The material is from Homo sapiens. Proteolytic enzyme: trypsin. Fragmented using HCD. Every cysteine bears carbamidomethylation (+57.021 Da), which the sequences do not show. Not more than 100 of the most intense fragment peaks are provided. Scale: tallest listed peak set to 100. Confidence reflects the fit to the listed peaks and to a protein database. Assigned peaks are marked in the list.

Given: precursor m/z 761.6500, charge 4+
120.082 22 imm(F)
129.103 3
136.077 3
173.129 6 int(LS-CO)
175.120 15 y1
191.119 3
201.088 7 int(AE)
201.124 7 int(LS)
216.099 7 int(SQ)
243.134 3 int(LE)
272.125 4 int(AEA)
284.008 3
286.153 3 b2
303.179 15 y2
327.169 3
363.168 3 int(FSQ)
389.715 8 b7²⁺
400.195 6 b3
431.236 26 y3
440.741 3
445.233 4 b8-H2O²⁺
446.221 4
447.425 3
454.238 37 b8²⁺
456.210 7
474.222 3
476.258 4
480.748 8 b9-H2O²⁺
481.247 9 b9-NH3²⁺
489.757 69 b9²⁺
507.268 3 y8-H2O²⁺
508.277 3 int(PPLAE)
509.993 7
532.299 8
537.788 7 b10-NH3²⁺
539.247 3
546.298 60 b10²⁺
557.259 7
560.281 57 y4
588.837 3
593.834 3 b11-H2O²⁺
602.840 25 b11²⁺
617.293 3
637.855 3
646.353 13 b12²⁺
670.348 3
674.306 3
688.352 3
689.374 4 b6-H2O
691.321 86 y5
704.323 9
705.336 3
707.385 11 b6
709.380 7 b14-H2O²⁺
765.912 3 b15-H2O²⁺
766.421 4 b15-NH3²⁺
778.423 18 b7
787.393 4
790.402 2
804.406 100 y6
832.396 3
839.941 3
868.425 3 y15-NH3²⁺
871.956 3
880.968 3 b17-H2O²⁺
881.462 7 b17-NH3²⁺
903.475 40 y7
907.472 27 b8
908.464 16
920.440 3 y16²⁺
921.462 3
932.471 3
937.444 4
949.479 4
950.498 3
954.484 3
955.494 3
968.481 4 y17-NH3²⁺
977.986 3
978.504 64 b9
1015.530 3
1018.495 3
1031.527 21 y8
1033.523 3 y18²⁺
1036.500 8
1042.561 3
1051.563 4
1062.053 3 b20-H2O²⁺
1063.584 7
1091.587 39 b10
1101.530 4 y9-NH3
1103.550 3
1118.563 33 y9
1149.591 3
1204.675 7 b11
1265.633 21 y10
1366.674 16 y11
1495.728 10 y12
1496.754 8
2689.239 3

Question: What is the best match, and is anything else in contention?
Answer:
1. ERNPPLAEALLSGSLETFSQVLMEQQR, very likely

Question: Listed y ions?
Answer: y1, y2, y3, y4, y5, y6, y7, y8, y9, y10, y11, y12, y16 and y18.